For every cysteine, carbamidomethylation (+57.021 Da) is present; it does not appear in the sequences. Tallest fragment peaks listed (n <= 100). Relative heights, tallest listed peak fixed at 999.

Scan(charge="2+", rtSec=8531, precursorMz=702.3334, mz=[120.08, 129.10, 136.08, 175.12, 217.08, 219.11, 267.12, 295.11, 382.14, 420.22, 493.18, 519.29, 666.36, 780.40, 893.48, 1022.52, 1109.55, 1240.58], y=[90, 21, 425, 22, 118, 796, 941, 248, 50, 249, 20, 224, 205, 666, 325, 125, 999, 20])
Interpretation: YMSEINFVSASR
Match confidence: firm
Competing matches: none
Chemical formula: C61H94N16O20S | Calculated mass: 1402.6551 Da | Mass error: -2.0 ppm | Share of listed intensity explained: 85% | From protein: Long-chain acyl-CoA thioester hydrolase family protein (PP_4975, Q88D52) | Measured neutral mass: 1402.652 Da | Order not fixed by the main ion series: S9-S11
Ions assigned: imm. F (120.08); imm. Y (136.08); y1 (175.12); SE internal (217.08); a2 (267.12); b2 (295.11); b3 (382.14); y4 (420.22); b4-H2O (493.18); y5 (519.29); y6 (666.36); y7 (780.40); y8 (893.48); y9 (1022.52); y10 (1109.55); y11 (1240.58)

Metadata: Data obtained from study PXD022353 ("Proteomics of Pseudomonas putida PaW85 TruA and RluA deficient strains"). Origin (species): Pseudomonas putida KT2440. Proteolysis was carried out with trypsin. The instrument was LTQ Orbitrap XL.